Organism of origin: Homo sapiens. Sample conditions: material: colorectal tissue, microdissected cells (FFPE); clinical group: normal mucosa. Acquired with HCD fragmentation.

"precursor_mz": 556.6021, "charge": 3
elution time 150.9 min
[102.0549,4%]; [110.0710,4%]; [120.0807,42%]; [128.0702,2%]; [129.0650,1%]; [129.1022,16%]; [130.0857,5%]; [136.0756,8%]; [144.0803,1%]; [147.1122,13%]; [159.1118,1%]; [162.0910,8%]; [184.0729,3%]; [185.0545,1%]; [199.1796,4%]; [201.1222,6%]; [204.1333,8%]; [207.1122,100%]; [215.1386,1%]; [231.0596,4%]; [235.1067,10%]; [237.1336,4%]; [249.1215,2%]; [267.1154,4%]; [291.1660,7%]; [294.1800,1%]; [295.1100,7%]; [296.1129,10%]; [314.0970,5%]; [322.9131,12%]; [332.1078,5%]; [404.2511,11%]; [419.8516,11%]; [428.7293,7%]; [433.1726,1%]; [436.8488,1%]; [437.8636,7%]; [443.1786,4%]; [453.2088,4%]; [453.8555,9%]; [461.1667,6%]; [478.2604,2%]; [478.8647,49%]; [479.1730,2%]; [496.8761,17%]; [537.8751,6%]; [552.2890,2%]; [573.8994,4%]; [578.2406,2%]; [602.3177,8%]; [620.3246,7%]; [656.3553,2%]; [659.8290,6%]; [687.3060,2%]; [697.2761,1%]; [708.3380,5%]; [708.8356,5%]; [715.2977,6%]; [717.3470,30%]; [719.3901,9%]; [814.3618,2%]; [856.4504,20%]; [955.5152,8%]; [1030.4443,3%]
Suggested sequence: SFN(deam)DTFVHVTDLSGK
Probability: 99%
PTMs: deamidation on N3 | Chemical formula: C74H110N18O26 | Calculated mass: 1666.7839 Da | Error: +0.4 ppm | Backbone bonds with an ion: 11 of 14 | Protein: Small ribosomal subunit protein uS11 (RPS14, P62263) | Location: 36-50 | Protein's organism: Homo sapiens | Residues whose order the peaks leave open: S1-F2, T5-F6, T10-D11
Interpreted peaks: imm(H) 110.0710, imm(F) 120.0807, y1-H2O 129.1022, y1-NH3 130.0857, y1 147.1122, VT internal 201.1222, y2 204.1333, a2 207.1122, N(deam)D internal 231.0596, b2 235.1067, VH internal 237.1336, TF internal 249.1215, y3 291.1660, N(deam)DT-H2O internal 314.0970, N(deam)DT internal 332.1078, y4 404.2511, y8^2+ 428.7293, HVTD internal 453.2088, y9^2+ 478.2604, FN(deam)DT internal 479.1730, y11^2+ 602.3177, y6 620.3246, y12^2+ 659.8290, y13-H2O^2+ 708.3380, y13-NH3^2+ 708.8356, y13^2+ 717.3470, y7 719.3901, y8 856.4504, y9 955.5152, b9-H2O 1030.4443